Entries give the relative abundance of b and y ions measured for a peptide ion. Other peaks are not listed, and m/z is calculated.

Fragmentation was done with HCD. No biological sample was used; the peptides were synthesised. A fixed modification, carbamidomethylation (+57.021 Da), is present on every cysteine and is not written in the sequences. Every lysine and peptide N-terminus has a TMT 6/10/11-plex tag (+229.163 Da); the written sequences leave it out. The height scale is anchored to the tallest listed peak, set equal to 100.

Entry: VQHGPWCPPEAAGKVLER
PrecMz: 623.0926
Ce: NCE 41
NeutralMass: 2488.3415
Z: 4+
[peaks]
175.119=26 [y1]
297.682=33 [b3^2]
304.162=2 [y2]
326.192=56 [b4^2]
329.239=28 [b1]
374.719=16 [b5^2]
417.246=3 [y3]
433.592=6 [y10^3]
437.290=1 [y5^2]
457.297=76 [b2]
465.800=4 [y6^2]
465.943=8 [y11^3]
467.758=11 [b6^2]
501.319=5 [y7^2]
516.314=3 [y4]
536.837=28 [y8^2]
547.774=9 [b7^2]
594.356=33 [b3]
601.359=16 [y9^2]
649.885=100 [y10^2]
651.378=45 [b4]
698.411=83 [y11^2]
748.430=1 [b5]
778.427=13 [y12^2]
871.466=1 [y13^2]
930.593=4 [y6]
934.510=3 [b6]
1001.630=3 [y7]
1072.668=5 [y8]
1094.540=1 [b7]
1201.710=3 [y9]
1298.763=8 [y10]
1395.816=3 [y11]

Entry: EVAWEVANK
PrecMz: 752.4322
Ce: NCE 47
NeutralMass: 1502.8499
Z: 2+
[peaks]
359.213=100 [b1]
376.276=14 [y1]
458.281=44 [b2]
490.319=10 [y2]
529.318=45 [b3]
561.356=11 [y3]
660.424=5 [y4]
715.398=10 [b4]
789.467=2 [y5]
844.440=13 [b5]
943.509=2 [b6]

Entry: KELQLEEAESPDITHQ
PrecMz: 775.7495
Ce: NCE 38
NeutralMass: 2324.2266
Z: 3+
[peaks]
147.076=24 [y1]
284.135=100 [y2]
294.218=5 [b1^2]
355.677=1 [y6^2]
358.739=38 [b2^2]
385.183=26 [y3]
415.281=26 [b3^2]
479.310=80 [b4^2]
498.267=7 [y4]
535.852=31 [b5^2]
587.428=9 [b1]
600.374=64 [b6^2]
613.294=2 [y5]
664.895=80 [b7^2]
700.414=50 [b8^2]
710.347=8 [y6]
716.471=12 [b2]
764.935=52 [b9^2]
797.379=4 [y7]
808.451=26 [b10^2]
829.555=7 [b3]
856.977=1 [b11^2]
914.491=16 [b12^2]
957.613=12 [b4]
971.033=1 [b13^2]
997.458=1 [y9]
1021.557=1 [b14^2]
1070.697=5 [b5]
1199.740=6 [b6]
1255.544=1 [y11]
1328.783=4 [b7]
1399.820=3 [b8]
1528.862=2 [b9]
1615.894=1 [b10]

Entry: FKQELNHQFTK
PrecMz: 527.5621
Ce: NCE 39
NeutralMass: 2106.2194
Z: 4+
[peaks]
239.165=3 [y2^2]
376.276=33 [y1]
431.781=9 [b3^2]
445.258=3 [y5^2]
452.599=24 [b7^3]
477.323=52 [y2]
495.286=11 [b8^3]
496.302=48 [b4^2]
552.845=29 [b5^2]
609.866=100 [b6^2]
624.392=53 [y3]
678.395=11 [b7^2]
752.450=9 [y4]
991.598=1 [b4]
1218.725=2 [b6]

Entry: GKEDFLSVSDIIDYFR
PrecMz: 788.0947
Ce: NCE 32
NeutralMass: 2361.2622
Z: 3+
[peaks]
175.119=8 [y1]
444.763=100 [b4^2]
485.251=42 [y3]
518.297=17 [b5^2]
574.839=33 [b6^2]
618.355=33 [b7^2]
667.890=17 [b8^2]
711.406=8 [b9^2]
768.919=58 [b10^2]
825.461=17 [b11^2]
826.446=25 [y6]
939.517=58 [b13^2]
1028.505=25 [y8]
1214.605=17 [y10]
1474.758=25 [y12]

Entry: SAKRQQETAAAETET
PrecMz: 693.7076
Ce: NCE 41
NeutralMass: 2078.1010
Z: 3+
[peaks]
120.066=25 [y1]
249.108=3 [y2]
317.202=2 [b1]
350.156=1 [y3]
373.252=1 [b3^2]
451.303=5 [b4^2]
515.332=2 [b5^2]
579.361=5 [b6^2]
643.883=15 [b7^2]
694.407=25 [b8^2]
729.925=66 [b9^2]
765.444=100 [b10^2]
800.962=63 [b11^2]
865.484=53 [b12^2]
916.007=5 [b13^2]
980.529=1 [b14^2]

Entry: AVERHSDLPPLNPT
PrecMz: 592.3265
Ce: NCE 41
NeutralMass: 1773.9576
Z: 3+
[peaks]
217.118=76 [y2]
301.207=4 [b1]
331.161=2 [y3]
343.213=2 [b4^2]
400.276=2 [b2]
411.743=1 [b5^2]
455.259=2 [b6^2]
512.772=100 [b7^2]
529.318=3 [b3]
569.314=53 [b8^2]
617.841=32 [b9^2]
666.367=15 [b10^2]
685.419=2 [b4]
722.909=6 [b11^2]
779.931=7 [b12^2]
1024.537=13 [b7]
1137.621=4 [b8]